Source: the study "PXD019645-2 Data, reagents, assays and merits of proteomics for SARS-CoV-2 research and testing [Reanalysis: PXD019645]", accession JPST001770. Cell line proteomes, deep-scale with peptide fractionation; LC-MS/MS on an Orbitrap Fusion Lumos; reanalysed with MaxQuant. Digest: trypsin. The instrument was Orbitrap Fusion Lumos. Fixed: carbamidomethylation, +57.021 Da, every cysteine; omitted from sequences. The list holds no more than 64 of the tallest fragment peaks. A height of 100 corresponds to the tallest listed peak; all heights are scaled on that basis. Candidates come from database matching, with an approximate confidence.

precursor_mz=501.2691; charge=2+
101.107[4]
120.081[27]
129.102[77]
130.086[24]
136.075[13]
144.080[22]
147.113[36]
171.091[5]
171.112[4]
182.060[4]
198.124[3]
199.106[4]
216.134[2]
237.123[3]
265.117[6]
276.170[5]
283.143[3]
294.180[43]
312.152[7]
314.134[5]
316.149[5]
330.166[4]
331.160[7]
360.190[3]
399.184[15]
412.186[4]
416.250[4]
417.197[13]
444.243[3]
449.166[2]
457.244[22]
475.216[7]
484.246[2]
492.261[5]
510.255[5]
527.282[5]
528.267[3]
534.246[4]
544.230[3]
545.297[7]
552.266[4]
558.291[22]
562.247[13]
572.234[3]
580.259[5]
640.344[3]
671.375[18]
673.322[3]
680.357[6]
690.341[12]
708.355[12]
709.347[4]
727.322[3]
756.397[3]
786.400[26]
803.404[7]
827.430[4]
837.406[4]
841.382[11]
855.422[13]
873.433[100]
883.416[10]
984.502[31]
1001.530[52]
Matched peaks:
m/z 147.11: y1
m/z 294.18: y2
m/z 457.24: y3
m/z 558.29: y4
m/z 671.38: y5
m/z 786.40: y6
m/z 873.43: y7
m/z 216.13: b2
m/z 331.16: b3
m/z 444.24: b4
m/z 545.30: b5
m/z 708.36: b6
m/z 855.42: b7
m/z 129.10: y1-H2O
m/z 130.09: y1-NH3
m/z 276.17: y2-H2O
m/z 198.12: b2-H2O
m/z 199.11: b2-NH3
m/z 314.13: b3-NH3
m/z 527.28: b5-H2O
m/z 528.27: b5-NH3
m/z 690.34: b6-H2O
m/z 837.41: b7-H2O
m/z 101.11: a1
m/z 416.25: a4
m/z 680.36: a6
m/z 827.43: a7
m/z 492.26: precursor-H2O++
m/z 1001.53: precursor
m/z 237.12: int. TY-CO
m/z 265.12: int. TY
m/z 316.15: int. SDI
m/z 330.17: int. DIT
m/z 412.19: int. TYF
m/z 417.20: int. SDIT
m/z 120.08: Imm-F
m/z 136.08: Imm-Y
Best candidate: KSDITYFK (99%)
Mods: none; Molecular formula: C47H72N10O14; Precursor error: +0.7 ppm; Explained intensity: 77%; Backbone bonds with an ion: 7 of 7; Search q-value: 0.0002